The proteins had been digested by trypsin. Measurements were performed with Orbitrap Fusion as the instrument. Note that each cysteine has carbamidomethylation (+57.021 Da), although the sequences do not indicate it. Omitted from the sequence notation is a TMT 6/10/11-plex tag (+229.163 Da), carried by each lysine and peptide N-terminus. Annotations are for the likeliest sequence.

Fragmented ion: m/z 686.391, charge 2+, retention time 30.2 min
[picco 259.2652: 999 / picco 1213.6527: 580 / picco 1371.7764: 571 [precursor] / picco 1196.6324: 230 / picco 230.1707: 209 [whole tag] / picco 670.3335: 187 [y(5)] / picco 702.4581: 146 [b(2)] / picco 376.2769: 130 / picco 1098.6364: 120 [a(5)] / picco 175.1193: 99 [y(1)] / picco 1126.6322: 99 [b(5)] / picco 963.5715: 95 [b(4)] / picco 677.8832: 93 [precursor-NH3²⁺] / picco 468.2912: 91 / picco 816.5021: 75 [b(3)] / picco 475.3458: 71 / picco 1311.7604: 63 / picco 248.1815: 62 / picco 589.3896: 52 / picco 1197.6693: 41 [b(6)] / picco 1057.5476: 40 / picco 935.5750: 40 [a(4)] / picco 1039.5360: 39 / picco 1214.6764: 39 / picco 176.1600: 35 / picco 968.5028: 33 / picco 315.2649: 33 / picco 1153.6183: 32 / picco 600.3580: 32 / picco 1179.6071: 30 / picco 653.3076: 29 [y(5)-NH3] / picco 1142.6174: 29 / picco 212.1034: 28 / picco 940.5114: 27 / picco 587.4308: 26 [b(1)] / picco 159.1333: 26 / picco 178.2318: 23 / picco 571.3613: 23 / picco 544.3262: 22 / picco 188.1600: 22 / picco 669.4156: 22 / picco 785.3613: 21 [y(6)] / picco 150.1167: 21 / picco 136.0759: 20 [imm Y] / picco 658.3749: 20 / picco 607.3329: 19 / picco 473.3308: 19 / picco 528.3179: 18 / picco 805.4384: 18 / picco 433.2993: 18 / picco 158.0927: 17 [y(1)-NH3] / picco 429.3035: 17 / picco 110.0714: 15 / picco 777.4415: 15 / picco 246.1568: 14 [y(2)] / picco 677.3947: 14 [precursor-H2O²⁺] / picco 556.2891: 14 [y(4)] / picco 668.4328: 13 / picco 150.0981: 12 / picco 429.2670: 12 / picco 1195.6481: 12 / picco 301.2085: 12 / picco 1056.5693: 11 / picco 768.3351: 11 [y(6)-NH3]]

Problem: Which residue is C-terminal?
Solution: It is arginine (R).

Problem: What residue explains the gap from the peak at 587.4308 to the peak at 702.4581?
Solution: The separation is 115.0273, consistent with aspartate (D) at residue mass 115.0269.

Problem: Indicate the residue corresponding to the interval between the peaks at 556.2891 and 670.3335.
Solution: Difference 114.0444, in line with asparagine (N) (residue mass 114.0429).

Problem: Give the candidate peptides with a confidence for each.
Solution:
- KDNFYAR - 99%

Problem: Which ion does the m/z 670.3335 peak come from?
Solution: That's y(5) at m/z 670.3335, in other words the last 5 residues (NFYAR), charge 1+.

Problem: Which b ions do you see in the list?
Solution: b1, b2, b3, b4, b5 and b6.

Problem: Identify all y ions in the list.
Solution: y1, y2, y4, y5 and y6.

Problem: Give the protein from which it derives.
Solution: Oligopeptidase PepF (pepF, O31605), residues 308 to 314.